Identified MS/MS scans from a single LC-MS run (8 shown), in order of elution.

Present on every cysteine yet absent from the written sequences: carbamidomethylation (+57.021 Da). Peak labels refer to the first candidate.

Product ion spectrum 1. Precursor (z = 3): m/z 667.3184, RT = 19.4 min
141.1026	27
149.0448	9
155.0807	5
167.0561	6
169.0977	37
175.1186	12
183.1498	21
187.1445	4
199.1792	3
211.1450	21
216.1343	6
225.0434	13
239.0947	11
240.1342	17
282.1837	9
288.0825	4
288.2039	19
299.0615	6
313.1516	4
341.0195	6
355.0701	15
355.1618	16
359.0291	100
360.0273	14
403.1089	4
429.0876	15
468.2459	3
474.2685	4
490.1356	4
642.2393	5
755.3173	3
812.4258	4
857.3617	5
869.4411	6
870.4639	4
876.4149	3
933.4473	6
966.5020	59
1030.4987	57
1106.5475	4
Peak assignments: 175.1186 is y1 | 288.2039 is y2 | 474.2685 is y4 | 876.4149 is y8 | 933.4473 is y9 | 1030.4987 is y10 | 211.1450 is b2 | 282.1837 is b3 | 468.2459 is b5 | 755.3173 is b8 | 812.4258 is y8-CH4SO | 966.5020 is y10-CH4SO | 183.1498 is a2 | 240.1342 is internal PAA | 288.0825 is internal DGD | 313.1516 is internal GPSA | 355.1618 is internal PAAD | 403.1089 is internal DGDD
Sequences that fit:
1) LPAADGDDSKPGPSAM(ox)GELR (99%)

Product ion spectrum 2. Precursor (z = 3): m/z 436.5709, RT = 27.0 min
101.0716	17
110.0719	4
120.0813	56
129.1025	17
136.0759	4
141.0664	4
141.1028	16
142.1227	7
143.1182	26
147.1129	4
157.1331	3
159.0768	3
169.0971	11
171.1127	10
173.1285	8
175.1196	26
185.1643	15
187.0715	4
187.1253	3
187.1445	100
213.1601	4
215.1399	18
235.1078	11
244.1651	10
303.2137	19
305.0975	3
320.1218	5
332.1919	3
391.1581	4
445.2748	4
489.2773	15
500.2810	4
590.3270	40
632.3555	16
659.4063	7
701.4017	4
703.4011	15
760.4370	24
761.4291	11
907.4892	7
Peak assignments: 175.1196 is y1 | 303.2137 is y2 | 489.2773 is y4 | 590.3270 is y5 | 703.4011 is y6 | 760.4370 is y7 | 907.4892 is y8 | 215.1399 is b2 | 187.1445 is a2 | 141.0664 is internal TG-H2O | 143.1182 is internal GI-CO | 159.0768 is internal TG | 171.1127 is internal GI | 187.0715 is internal AD | 320.1218 is internal DFG | 120.0813 is Imm-F
Sequences that fit:
1) TLADFGITGEKR (99%)

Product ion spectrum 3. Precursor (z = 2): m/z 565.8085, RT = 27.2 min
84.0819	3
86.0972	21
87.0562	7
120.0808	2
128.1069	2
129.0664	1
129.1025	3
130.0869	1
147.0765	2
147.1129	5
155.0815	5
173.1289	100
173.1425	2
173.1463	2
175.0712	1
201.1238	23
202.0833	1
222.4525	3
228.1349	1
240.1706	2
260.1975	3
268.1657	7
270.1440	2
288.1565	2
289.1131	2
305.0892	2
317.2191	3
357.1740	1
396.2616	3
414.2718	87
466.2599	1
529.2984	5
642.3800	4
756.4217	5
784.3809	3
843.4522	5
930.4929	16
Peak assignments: 147.1129 is y1 | 260.1975 is y2 | 317.2191 is y3 | 414.2718 is y4 | 529.2984 is y5 | 642.3800 is y6 | 756.4217 is y7 | 843.4522 is y8 | 930.4929 is y9 | 201.1238 is b2 | 288.1565 is b3 | 129.1025 is y1-H2O | 130.0869 is y1-NH3 | 396.2616 is y4-H2O | 270.1440 is b3-H2O | 357.1740 is b4-H2O | 173.1289 is a2 | 147.0765 is internal SS-CO | 155.0815 is internal PG | 175.0712 is internal SS | 202.0833 is internal SN | 228.1349 is internal NL | 268.1657 is internal PGL | 289.1131 is internal SSN | 84.0819 is Imm-K-NH3 | 86.0972 is Imm-L/I | 87.0562 is Imm-N
Sequences that fit:
1) SLSSNLDPGLK (99%)

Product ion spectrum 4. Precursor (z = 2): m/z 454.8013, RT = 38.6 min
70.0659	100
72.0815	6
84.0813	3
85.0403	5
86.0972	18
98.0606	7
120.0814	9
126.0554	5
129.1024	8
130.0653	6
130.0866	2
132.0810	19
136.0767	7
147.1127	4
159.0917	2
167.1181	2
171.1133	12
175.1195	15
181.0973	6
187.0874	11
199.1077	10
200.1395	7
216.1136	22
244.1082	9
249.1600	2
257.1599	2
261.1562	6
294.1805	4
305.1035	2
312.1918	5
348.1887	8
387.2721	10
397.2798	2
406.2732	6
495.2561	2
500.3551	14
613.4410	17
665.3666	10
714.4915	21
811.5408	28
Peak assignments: 175.1195 is y1 | 387.2721 is y3 | 500.3551 is y4 | 613.4410 is y5 | 714.4915 is y6 | 811.5408 is y7 | 406.2732 is y7++ | 257.1599 is y2-NH3 | 167.1181 is a2 | 171.1133 is internal PT-CO | 181.0973 is internal PT-H2O | 199.1077 is internal PT | 294.1805 is internal PTL-H2O | 312.1918 is internal PTL | 70.0659 is Imm-P | 72.0815 is Imm-V | 86.0972 is Imm-L/I
Sequences that fit:
1) PPTLILVR (99%)

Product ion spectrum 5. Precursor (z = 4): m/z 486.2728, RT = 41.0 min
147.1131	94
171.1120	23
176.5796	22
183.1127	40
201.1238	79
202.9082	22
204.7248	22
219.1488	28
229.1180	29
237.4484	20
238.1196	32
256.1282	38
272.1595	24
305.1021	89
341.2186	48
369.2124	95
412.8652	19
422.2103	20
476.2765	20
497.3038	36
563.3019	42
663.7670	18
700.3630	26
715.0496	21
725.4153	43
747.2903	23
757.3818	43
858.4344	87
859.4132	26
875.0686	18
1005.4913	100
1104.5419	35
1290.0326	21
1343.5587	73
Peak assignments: 147.1131 is y1 | 476.2765 is y4 | 563.3019 is y5 | 700.3630 is y6 | 757.3818 is y7 | 858.4344 is y8 | 1005.4913 is y9 | 229.1180 is b2 | 725.4153 is b7 | 201.1238 is a2 | 171.1120 is internal GL | 238.1196 is internal PTG-H2O | 256.1282 is internal PTG | 272.1595 is internal TGL | 369.2124 is internal PTGL
Sequences that fit:
1) LDLKPTGLVFTGHSDTLK (99%)

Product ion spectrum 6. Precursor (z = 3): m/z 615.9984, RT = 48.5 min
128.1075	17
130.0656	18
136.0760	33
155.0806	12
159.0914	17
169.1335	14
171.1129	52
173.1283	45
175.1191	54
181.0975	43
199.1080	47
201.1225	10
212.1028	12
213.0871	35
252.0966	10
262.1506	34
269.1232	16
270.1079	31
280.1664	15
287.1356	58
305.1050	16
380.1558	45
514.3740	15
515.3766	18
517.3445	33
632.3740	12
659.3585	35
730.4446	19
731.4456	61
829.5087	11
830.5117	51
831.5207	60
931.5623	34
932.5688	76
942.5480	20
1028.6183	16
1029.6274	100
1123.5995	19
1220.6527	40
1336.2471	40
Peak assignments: 175.1191 is y1 | 517.3445 is y4 | 632.3740 is y5 | 1123.5995 is y10 | 1220.6527 is y11 | 659.3585 is y12++ | 213.0871 is b2-H2O | 270.1079 is b3-H2O | 212.1028 is internal PGG | 269.1232 is internal TGQ-H2O | 287.1356 is internal TGQ | 136.0760 is Imm-Y
Sequences that fit:
1) (ac)-STGQIPPGGTYLDTLKR (90%)

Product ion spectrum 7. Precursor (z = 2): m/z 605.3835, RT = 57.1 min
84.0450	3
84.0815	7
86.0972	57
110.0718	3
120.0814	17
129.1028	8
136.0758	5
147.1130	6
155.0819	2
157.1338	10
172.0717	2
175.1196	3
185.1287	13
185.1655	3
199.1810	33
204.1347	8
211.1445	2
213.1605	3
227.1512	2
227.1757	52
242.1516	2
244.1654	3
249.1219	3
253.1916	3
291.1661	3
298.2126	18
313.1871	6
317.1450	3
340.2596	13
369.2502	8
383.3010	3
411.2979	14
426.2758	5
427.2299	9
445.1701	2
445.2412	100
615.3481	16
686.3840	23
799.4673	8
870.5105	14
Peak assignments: 147.1130 is y1 | 204.1347 is y2 | 291.1661 is y3 | 445.2412 is y5 | 615.3481 is y7 | 686.3840 is y8 | 799.4673 is y9 | 870.5105 is y10 | 227.1757 is b2 | 340.2596 is b3 | 411.2979 is b4 | 129.1028 is y1-H2O | 427.2299 is y5-H2O | 199.1810 is a2 | 383.3010 is a4 | 155.0819 is internal PG | 157.1338 is internal IA-CO | 185.1287 is internal IA | 211.1445 is internal IP | 242.1516 is internal IAG | 298.2126 is internal LIA | 313.1871 is internal AIAG | 369.2502 is internal IAIA | 84.0815 is Imm-K-NH3 | 86.0972 is Imm-L/I
Sequences that fit:
1) LLIAIAGIPGSGK (99%)

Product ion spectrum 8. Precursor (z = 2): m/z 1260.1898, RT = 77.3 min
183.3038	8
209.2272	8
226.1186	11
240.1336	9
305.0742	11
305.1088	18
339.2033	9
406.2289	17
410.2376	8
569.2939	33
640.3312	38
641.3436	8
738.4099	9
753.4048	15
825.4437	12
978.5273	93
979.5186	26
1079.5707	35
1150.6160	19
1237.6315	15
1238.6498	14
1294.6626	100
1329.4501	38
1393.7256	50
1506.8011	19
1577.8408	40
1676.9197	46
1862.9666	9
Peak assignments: 406.2289 is y4 | 569.2939 is y5 | 640.3312 is y6 | 753.4048 is y7 | 978.5273 is y9 | 1079.5707 is y10 | 1150.6160 is y11 | 1237.6315 is y12 | 1294.6626 is y13 | 1393.7256 is y14 | 1506.8011 is y15 | 1577.8408 is y16 | 1676.9197 is y17 | 240.1336 is b3-H2O | 825.4437 is b9-H2O | 226.1186 is internal PQ | 339.2033 is internal PQL | 410.2376 is internal PQLA
Sequences that fit:
1) GSIINTASVVALVGSATPQLAYTASK (99%)

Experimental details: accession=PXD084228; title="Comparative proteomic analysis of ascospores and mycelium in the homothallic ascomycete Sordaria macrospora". Derived from Sordaria macrospora. Recorded for this sample: genotype: wild type; medium: SWG medium. The proteins underwent trypsin digestion. Spectra were recorded on Q Exactive HF using HCD fragmentation.